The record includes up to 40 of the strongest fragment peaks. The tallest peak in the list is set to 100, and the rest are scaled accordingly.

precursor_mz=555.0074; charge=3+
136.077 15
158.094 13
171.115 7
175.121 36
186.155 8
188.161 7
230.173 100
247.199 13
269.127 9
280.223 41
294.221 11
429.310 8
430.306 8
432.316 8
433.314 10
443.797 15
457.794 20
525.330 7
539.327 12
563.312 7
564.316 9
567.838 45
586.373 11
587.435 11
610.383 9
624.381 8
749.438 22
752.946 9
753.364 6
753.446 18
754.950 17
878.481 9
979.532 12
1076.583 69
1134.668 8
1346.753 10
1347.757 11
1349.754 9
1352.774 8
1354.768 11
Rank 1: [+229.1629]-K[+229.1629]PTEYGIQLR
Match confidence: 0.99
Also possible: none in contention
Mods: a TMT 6/10/11-plex tag on the N-terminus and a TMT 6/10/11-plex tag on K1 | Elemental formula: C70[13C]8H129N17[15N]2O20 | Intensity explained: 62% | Source protein: Small ribosomal subunit protein uS4 (rpsD, B8G1Z3) | Neutral mass: 1662.000 Da | Order not shown by the fragments: Q8-L9
Labelled peaks:
175.121,y1 +R
586.373,y5
749.438,y6 +Y
878.481,y7 +E
979.532,y8 +T
1076.583,y9 +P
587.435,b1 +[+229.1629]-K[+229.1629]
294.221,b1 2+
457.794,b4 2+ +PTE
539.327,b5 2+ +Y
1134.668,b6 +G
567.838,b6 2+
624.381,b7 2+ +I
158.094,y1-NH3
171.115,GI internal
136.077,imm. Y
230.173,cleaved tag

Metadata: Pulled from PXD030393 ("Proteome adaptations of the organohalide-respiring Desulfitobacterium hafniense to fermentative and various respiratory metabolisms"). The sample comes from Desulfitobacterium hafniense DCB-2. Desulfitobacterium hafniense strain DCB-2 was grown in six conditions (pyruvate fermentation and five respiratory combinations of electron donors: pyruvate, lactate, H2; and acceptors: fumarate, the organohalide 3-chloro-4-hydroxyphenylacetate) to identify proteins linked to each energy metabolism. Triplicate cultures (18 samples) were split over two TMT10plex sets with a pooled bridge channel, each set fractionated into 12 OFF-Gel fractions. Conditions of this sample: strain: DCB-2; material: cells; extract: OFF-Gel peptide fraction; fraction: 12. Proteolysis: trypsin. The spectra come from Orbitrap Fusion Lumos, and fragmentation was by HCD.